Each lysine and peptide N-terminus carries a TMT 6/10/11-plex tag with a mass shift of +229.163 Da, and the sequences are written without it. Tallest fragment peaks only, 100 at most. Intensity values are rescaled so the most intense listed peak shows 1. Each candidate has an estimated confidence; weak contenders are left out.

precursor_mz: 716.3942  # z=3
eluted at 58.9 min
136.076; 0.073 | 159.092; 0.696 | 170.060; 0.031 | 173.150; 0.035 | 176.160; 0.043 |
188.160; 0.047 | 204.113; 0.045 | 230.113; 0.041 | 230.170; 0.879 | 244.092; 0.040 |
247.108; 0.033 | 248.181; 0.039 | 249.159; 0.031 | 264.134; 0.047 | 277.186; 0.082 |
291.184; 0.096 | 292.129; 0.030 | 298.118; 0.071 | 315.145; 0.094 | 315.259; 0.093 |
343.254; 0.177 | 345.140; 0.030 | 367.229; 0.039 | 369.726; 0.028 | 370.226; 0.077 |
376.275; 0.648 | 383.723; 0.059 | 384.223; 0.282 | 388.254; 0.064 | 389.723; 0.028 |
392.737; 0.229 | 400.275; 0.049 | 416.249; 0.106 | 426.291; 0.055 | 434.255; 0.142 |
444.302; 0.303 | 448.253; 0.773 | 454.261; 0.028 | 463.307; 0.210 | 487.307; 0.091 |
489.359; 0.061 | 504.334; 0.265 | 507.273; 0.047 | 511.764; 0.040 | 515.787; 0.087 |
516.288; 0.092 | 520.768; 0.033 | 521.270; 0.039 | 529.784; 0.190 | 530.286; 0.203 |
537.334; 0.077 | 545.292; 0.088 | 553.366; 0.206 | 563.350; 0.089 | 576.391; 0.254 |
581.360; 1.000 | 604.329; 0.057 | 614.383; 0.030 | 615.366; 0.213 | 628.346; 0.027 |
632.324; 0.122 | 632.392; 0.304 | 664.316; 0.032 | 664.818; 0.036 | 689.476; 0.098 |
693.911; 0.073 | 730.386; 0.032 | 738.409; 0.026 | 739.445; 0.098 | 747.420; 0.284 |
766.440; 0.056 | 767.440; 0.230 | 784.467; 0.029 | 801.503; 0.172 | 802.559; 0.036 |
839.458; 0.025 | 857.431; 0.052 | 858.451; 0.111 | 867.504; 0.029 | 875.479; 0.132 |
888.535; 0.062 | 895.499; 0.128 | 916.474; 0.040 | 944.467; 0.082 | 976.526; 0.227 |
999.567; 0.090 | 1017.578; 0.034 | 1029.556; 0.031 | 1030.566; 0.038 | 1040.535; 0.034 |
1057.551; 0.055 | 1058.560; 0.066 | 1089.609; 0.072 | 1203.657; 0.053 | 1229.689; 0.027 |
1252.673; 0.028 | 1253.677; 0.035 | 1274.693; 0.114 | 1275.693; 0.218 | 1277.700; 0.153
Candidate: ITHWQYLTQDQQK [0.99]
Elemental formula: C92[13C]8H153N23[15N]2O27; Theoretical neutral mass: 2146.1577 Da; Mass error: +1.4 ppm; Intensity explained: 67%; Bond coverage: 12 of 12; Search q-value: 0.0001
Ions assigned: 136.08 = imm Y, 159.09 = imm W, 230.11 = TQ internal, 230.17 = tag ion, 244.09 = QD internal, 264.13 = QY-28 internal, 291.18 = b3^2, 292.13 = QY internal, 315.15 = WQ internal, 315.26 = a1, 343.25 = b1, 345.14 = TQD internal, 376.28 = y1, 384.22 = b4^2, 426.29 = b2-18, 444.30 = b2, 448.25 = b5^2, 487.31 = y2-17, 504.33 = y2, 521.27 = b6-17^2, 529.78 = b6^2, 530.29 = b6^2+i, 553.37 = a3, 563.35 = b3-18, 581.36 = b3, 614.38 = y3-18, 615.37 = y3-17, 632.39 = y3, 730.39 = y4-17, 739.45 = a4, 747.42 = y4, 767.44 = b4, 858.45 = y5-17, 867.50 = a5, 875.48 = y5, 895.50 = b5, 976.53 = y6, 1030.57 = a6, 1058.56 = b6, 1089.61 = y7, 1252.67 = y8, 1253.68 = y8+i

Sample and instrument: The sample originates from Drosophila melanogaster. Recorded for this sample: run type: fraction series; strain: w1118; material: thorax (skeletal muscle), male; mixed conditions: age 1 week and 8 weeks; fraction: 6. Protein cleavage by trypsin. Measured on Orbitrap Fusion (HCD).